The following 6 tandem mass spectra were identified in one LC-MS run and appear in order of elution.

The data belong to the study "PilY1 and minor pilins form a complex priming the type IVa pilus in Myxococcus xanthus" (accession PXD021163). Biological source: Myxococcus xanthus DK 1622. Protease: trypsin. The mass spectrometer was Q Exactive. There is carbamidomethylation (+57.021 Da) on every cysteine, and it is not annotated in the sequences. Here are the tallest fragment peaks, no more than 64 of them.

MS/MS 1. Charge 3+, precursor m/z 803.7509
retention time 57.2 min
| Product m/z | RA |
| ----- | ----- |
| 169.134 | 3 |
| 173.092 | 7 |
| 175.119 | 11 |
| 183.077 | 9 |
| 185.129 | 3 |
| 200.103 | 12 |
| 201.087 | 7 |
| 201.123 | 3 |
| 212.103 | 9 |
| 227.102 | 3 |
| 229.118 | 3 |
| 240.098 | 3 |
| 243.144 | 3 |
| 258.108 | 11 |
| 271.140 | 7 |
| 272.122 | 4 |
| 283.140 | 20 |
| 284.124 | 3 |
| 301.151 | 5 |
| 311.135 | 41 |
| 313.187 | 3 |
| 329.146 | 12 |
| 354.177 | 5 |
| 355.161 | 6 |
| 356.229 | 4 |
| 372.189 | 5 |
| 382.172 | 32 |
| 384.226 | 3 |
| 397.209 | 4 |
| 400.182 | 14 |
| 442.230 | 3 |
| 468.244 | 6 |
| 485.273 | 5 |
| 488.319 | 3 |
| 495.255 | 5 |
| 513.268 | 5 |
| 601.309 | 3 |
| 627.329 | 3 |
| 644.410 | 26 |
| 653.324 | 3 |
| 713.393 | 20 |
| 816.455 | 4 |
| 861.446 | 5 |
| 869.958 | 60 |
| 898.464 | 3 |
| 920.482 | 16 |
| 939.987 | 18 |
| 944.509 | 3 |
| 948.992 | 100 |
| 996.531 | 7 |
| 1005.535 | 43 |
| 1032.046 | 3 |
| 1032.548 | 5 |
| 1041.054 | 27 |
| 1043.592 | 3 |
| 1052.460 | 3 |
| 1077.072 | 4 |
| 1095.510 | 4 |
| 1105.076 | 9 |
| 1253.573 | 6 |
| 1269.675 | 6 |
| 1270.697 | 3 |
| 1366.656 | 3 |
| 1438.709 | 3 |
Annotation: y1 +R = 175.119, y4 +LSI = 488.319, y6 +GV = 644.410, y8 +GD = 816.455, y9 +Q = 944.509, y10 +V = 1043.592, y12 +PE = 1269.675, y13 2+ +R = 713.393, y16 2+ +PTD = 869.958, y17 2+ +T = 920.482, y18 2+ +G = 948.992, y19 2+ +L = 1005.535, y20 2+ +A = 1041.054, y22 2+ +GA = 1105.076, b2 +EA = 201.087, b3 +G = 258.108, b4 +A = 329.146, b5 +A = 400.182, b6 +L = 513.268, b14 = 1366.656, y16-NH3 2+ = 861.446, y18-H2O 2+ = 939.987, y19-H2O 2+ = 996.531, y20-H2O 2+ = 1032.046, y20-NH3 2+ = 1032.548, b2-H2O = 183.077, b3-H2O = 240.098, b4-H2O = 311.135, b5-H2O = 382.172, b6-H2O = 495.255, b8-H2O = 653.324, a2 = 173.092, a4 = 301.151, a5 = 372.189, a6 = 485.273, internal AL = 185.129, internal AGA = 200.103, internal LS = 201.123, internal PE = 227.102, internal EV = 229.118, internal AGAA = 271.140, internal DGV = 272.122, internal GAAL = 313.187
Best candidate: EAGAALGTPTDRPEVQGDGVLSIR
Assignment confidence: 0.99
Calculated mass: 2408.2296 Da; Error: +0.5 ppm; Explained intensity: 85%; Backbone bonds with an ion: 15 of 23

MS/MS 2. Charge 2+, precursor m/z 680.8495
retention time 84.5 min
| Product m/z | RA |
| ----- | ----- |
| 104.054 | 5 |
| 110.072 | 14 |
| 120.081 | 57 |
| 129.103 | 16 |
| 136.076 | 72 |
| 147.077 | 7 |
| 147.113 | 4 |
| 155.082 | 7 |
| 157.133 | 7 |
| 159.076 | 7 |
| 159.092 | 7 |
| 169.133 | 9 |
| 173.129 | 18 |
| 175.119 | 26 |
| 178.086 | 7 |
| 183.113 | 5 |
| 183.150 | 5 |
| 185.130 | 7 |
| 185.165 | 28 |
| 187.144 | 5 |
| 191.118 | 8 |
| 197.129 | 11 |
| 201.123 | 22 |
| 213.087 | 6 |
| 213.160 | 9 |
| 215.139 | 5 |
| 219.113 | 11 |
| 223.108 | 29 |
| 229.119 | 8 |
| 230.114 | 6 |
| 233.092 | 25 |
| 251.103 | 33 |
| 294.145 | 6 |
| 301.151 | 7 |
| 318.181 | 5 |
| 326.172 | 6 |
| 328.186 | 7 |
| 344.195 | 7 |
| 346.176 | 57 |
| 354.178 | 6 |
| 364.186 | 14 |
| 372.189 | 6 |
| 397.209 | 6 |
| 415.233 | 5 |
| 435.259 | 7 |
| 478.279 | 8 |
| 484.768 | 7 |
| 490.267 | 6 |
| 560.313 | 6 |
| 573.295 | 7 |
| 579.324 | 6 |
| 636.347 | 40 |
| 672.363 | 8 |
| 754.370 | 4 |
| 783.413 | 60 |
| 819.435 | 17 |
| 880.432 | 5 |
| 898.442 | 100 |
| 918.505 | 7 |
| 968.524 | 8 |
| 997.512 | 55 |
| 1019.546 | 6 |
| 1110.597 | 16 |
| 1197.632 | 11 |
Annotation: y1 +R = 175.119, y4 +GFV = 478.279, y5 +T = 579.324, y6 +G = 636.347, y7 +F = 783.413, y8 +D = 898.442, y9 +V = 997.512, y10 +L = 1110.597, y11 +S = 1197.632, b2 +YS = 251.103, b3 +L = 364.186, y8-H2O = 880.432, b2-H2O = 233.092, b3-H2O = 346.176, a2 = 223.108, internal GT = 159.076, internal SL-CO = 173.129, internal SL-H2O = 183.113, internal LV-CO = 185.165, internal SL = 201.123, internal LV = 213.160, internal LVD = 328.186, immonium F = 120.081, immonium Y = 136.076
Best candidate: YSLVDFGTGFVR
Assignment confidence: 0.99
Calculated mass: 1359.6823 Da; Error: +1.6 ppm; Explained intensity: 71%; Backbone bonds with an ion: 9 of 11

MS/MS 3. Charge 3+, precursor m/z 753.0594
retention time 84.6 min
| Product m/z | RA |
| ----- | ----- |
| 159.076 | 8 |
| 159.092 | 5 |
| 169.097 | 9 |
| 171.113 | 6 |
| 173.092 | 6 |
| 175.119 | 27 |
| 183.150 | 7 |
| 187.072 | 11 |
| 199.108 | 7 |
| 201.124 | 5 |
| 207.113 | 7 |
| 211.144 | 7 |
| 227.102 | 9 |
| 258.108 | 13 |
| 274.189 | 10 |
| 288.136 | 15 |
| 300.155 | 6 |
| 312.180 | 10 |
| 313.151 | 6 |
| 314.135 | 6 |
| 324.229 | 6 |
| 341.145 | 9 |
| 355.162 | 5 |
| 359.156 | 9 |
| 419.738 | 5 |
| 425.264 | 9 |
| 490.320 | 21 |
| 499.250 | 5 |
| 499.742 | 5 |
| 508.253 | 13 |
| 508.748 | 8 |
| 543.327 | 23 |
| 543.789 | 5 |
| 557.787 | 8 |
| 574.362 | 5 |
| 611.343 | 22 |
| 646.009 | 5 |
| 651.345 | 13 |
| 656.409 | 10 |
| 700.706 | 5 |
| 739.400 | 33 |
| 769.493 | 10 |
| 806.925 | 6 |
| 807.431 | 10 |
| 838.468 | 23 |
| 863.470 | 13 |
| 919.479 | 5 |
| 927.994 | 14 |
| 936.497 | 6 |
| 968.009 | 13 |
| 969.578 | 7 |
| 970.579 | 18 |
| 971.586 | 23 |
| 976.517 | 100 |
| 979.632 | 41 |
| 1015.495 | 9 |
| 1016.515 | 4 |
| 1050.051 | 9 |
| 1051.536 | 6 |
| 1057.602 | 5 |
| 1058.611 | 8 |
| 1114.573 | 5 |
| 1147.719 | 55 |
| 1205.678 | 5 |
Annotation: y1 +R = 175.119, y2 +H = 312.180, y3 +L = 425.264, y4 +W = 611.343, y5 +Q = 739.400, y6 +V = 838.468, y6 2+ = 419.738, y13 2+ = 806.925, y14 2+ +L = 863.470, y15 2+ +E = 927.994, y16 2+ +P = 976.517, y16 3+ = 651.345, y17 2+ +F = 1050.051, b2 +AS = 159.076, y15-NH3 2+ = 919.479, y16-NH3 2+ = 968.009, b3-H2O = 288.136, immonium W = 159.092, y13 2+ iso1 = 807.431
Best candidate: ASFPELFRGNSNVVQWLHR
Assignment confidence: 0.99
Calculated mass: 2256.1552 Da; Error: +0.5 ppm; Explained intensity: 43%; Backbone bonds with an ion: 11 of 18

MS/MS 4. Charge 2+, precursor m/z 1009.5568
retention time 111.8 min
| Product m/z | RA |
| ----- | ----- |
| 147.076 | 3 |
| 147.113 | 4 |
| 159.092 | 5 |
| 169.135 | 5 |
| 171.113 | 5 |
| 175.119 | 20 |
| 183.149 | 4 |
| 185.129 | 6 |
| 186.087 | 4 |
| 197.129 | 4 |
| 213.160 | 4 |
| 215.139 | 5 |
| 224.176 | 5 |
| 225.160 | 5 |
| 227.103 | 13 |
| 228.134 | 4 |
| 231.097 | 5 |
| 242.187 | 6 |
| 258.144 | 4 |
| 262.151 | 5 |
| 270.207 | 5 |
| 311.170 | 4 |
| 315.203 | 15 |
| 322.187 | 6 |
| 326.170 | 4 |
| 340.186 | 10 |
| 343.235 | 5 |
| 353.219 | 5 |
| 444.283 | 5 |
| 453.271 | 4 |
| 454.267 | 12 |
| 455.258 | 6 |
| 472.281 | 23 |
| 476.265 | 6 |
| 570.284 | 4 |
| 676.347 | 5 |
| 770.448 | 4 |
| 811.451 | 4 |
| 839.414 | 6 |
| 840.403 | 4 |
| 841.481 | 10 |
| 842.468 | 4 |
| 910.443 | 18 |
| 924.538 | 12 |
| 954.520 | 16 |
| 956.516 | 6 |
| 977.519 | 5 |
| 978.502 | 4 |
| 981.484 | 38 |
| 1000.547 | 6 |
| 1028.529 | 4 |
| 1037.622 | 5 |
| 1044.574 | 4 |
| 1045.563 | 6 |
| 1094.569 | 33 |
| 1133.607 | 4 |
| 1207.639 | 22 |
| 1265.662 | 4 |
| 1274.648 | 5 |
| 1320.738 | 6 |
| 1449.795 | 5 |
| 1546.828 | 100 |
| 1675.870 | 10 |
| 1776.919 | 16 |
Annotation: y1 +R = 175.119, y4 +VMA = 476.265, y6 +AE = 676.347, y7 +Y = 839.414, y8 +A = 910.443, y9 +A = 981.484, y10 +L = 1094.569, y11 +L = 1207.639, y12 +L = 1320.738, y13 +E = 1449.795, y14 +P = 1546.828, y15 +E = 1675.870, y16 +T = 1776.919, b2 +KL = 242.187, b3 +T = 343.235, b4 +E = 472.281, b7 +PEL = 811.451, b8 +L = 924.538, b9 +L = 1037.622, b2-H2O = 224.176, b2-NH3 = 225.160, b4-H2O = 454.267, b4-NH3 = 455.258, a4 = 444.283, precursor-H2O 2+ = 1000.547, internal LA = 185.129, internal LT-H2O = 197.129, internal LT = 215.139, internal EP = 227.103, internal TE = 231.097, internal PEL = 340.186, internal PELL = 453.271
Best candidate: KLTEPELLLAAYAEVMAR
Assignment confidence: 0.99
Calculated mass: 2017.0918 Da; Error: +3.6 ppm; Explained intensity: 72%; Backbone bonds with an ion: 13 of 17

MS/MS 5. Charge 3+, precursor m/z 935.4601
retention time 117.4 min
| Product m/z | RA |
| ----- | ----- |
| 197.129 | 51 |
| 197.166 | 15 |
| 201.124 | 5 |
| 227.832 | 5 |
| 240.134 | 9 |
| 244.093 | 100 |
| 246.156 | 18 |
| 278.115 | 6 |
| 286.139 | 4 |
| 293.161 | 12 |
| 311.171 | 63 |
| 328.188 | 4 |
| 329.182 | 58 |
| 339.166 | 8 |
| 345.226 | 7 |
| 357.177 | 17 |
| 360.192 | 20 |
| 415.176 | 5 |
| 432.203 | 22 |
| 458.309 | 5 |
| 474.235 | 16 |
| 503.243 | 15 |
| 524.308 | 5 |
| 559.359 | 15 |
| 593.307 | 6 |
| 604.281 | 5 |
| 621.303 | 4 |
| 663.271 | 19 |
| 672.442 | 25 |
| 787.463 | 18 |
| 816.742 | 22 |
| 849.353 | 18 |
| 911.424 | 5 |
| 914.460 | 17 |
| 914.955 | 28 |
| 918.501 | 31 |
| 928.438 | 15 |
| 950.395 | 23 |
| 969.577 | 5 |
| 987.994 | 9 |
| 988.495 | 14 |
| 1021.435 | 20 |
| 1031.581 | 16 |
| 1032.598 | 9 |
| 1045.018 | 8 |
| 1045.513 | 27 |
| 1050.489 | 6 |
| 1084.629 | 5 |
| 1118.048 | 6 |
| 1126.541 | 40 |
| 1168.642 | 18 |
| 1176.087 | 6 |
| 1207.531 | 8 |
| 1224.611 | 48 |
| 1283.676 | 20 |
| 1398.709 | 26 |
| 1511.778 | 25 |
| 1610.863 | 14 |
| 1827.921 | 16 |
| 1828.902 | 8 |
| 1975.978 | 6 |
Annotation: y2 +AR = 246.156, y3 +V = 345.226, y4 +L = 458.309, y5 +T = 559.359, y6 +I = 672.442, y7 +D = 787.463, y8 +M = 918.501, y9 +L = 1031.581, y10 +H = 1168.642, y11 +D = 1283.676, y12 +D = 1398.709, y13 +I = 1511.778, y14 +V = 1610.863, y16 +GC = 1827.921, y16 2+ = 914.460, y17 2+ +F = 987.994, y18 2+ +N = 1045.018, y19 2+ +Y = 1126.541, y20 2+ +V = 1176.087, y21 2+ +P = 1224.611, b3 +ADG = 244.093, b4 +I = 357.177, y19-NH3 2+ = 1118.048, b4-H2O = 339.166, a4 = 329.182, internal PV = 197.129, internal YN = 278.115, internal DGI = 286.139, internal VID = 328.188, internal PVY = 360.192, internal PVYN = 474.235, internal PVYNF = 621.303, y16 2+ iso1 = 914.955, y17 2+ iso1 = 988.495
Best candidate: ADGIPVYNFGCVIDDHLMDITLVAR
Assignment confidence: 0.99
Calculated mass: 2803.3673 Da; Error: -3.2 ppm; Explained intensity: 67%; Backbone bonds with an ion: 20 of 24

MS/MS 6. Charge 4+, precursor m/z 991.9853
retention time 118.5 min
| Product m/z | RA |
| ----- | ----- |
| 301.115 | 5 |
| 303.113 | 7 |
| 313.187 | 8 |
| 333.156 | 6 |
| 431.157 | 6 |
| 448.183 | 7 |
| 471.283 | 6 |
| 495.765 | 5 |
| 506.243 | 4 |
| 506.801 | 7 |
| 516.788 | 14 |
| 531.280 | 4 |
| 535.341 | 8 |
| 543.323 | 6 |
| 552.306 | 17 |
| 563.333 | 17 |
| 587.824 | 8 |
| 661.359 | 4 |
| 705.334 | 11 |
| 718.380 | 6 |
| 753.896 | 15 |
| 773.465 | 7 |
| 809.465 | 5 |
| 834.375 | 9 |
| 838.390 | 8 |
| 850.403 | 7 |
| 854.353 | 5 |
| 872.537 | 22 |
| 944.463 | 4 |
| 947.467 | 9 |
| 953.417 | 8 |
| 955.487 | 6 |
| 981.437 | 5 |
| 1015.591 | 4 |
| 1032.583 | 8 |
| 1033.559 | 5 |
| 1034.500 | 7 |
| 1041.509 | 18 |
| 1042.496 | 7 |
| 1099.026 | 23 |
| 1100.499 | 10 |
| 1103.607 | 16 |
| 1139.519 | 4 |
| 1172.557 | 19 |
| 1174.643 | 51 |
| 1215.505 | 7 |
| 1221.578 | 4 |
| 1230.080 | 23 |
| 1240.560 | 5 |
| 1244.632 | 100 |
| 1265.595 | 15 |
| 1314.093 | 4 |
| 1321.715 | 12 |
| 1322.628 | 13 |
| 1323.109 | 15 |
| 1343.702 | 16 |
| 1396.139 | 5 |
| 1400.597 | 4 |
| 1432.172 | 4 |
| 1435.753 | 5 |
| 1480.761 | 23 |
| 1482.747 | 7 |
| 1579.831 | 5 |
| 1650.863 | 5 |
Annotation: y4 = 506.243, y6 +AQ = 705.334, y7 +E = 834.375, y8 +I = 947.467, y9 +S = 1034.500, y11 +PL = 1244.632, y12 +V = 1343.702, y13 +H = 1480.761, y14 +V = 1579.831, y15 +A = 1650.863, y17 2+ +QM = 955.487, y19 2+ +GD = 1041.509, y20 2+ +D = 1099.026, y21 2+ +F = 1172.557, y22 2+ +D = 1230.080, y23 2+ +A = 1265.595, y24 2+ +N = 1322.628, y25 2+ +F = 1396.139, b3 +AIQ = 313.187, b5 +LH = 563.333, b7 +PL = 773.465, b8 +V = 872.537, b9 2+ +C = 516.788, b10 +A = 1103.607, b10 2+ = 552.306, b11 +A = 1174.643, b11 2+ = 587.824, b12 +F = 1321.715, b12 2+ = 661.359, b13 +N = 1435.753, b13 2+ = 718.380, b14 2+ +A = 753.896, y24-NH3 2+ = 1314.093, internal NAD = 301.115, internal CAA = 303.113, internal AFN = 333.156, internal FNAD = 448.183
Best candidate: AIQLHPLVCAAFNADFDGDQMAVHVPLSIEAQMEAR
Assignment confidence: 0.99
Calculated mass: 3963.9070 Da; Error: +1.3 ppm; Explained intensity: 77%; Backbone bonds with an ion: 24 of 35